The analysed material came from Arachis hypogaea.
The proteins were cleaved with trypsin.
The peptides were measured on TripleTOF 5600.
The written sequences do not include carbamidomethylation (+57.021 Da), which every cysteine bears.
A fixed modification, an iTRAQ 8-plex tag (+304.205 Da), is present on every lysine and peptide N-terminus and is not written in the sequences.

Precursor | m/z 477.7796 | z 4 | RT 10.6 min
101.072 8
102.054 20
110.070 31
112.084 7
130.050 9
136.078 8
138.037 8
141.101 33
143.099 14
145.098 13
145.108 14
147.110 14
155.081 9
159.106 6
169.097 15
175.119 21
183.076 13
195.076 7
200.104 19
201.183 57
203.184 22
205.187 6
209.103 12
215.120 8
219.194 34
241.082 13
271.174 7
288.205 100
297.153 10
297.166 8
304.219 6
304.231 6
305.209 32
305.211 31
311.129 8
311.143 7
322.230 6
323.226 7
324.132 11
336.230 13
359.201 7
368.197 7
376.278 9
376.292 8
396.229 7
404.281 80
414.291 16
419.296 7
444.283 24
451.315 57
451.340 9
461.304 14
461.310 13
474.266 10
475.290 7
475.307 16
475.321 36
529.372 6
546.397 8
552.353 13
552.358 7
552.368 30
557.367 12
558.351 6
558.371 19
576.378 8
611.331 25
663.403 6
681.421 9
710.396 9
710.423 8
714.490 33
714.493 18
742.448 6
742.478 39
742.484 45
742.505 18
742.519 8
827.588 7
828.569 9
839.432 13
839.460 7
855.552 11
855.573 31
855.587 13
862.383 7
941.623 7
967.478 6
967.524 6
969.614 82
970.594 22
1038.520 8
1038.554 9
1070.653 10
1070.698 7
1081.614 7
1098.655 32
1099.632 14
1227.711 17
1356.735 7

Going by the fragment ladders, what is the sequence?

The precursor, m/z 477.7796 with charge state 4+, has neutral mass 1907.089 Da.

Take water plus a proton (19.018) as the start and read the y series from the C-terminus:
y1 451.315: +432.297 = K(+304.21)
y2 552.368: +101.053 = T
y3 681.421: +129.053 = E
MH+ - last y ion: 1226.68 = an open gap

Starting from a proton (1.007), the b series reads from the N-terminus:
b1 461.310: +460.303 = R with the terminal +304.21
b 742.484: +281.174 = an open gap
b 855.573: +113.089 = L/I
b 969.614: +114.041 = N
b 1098.655: +129.041 = E
b 1227.711: +129.056 = E
b 1356.735: +129.024 = E
From the last b ion to the whole peptide (MH+ - H2O): 533.35 = maybe K(+304.21) + T; order not shown

Combined: R<gap 281.174>LNEEETK. These steps give only the mass of each gap. Mass does not tell L from I, so L stands for either.

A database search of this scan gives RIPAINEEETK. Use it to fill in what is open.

IPA weighs 281.174, for the gap of 281.174.
Total: 1907.094 Da calculated, 1907.089 Da from the precursor.

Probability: 99%
Fragment ions:
y1+ 451.315
y2+ 552.368
y3+ 681.421
b1+ 461.310
b3++ 336.230
b4+ 742.484
b5+ 855.573
b6+ 969.614
b7+ 1098.655
b8+ 1227.711
b9+ 1356.735
y3-H2O+ 663.403
b2-NH3+ 557.367
b7-NH3+ 1081.614
a2+ 546.397
a4+ 714.493
a6+ 941.623
E immonium 102.054
cleaved tag 305.211